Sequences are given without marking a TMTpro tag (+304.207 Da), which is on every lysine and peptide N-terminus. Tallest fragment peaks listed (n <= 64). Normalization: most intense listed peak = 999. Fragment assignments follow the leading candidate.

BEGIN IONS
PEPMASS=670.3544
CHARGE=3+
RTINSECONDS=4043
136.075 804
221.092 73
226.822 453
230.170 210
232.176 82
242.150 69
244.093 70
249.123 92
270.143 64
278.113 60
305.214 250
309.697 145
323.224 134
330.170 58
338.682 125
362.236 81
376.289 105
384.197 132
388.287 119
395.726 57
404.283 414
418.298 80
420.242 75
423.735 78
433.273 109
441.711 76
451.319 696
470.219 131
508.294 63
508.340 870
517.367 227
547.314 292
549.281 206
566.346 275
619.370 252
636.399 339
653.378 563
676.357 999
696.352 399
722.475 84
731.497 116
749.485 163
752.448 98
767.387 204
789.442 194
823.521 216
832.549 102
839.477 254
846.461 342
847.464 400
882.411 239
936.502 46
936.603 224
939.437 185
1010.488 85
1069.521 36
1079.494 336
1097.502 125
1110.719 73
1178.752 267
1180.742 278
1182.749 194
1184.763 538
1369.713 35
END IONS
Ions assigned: 451.319 (y1 +K), 508.340 (y2 +G), 636.399 (y3 +Q), 749.485 (y4 +L), 420.242 (b1 +D), 549.281 (b2 +E), 696.352 (b3 +F), 767.387 (b4 +A), 882.411 (b5 +D), 939.437 (b6 +G), 1097.502 (b8 +AS), 619.370 (y3-NH3), 1079.494 (b8-H2O), 244.093 (int(ADG)), 136.075 (imm. Y), 305.214 (intact tag)
Possible sequences:
  DEFADGASYLQGK (0.99)
PTMs: only the fixed ones
Calculated mass: 2008.0399 Da
Explained intensity: 37%
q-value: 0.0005

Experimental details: Cleaved with trypsin. The data come from Orbitrap Fusion Lumos.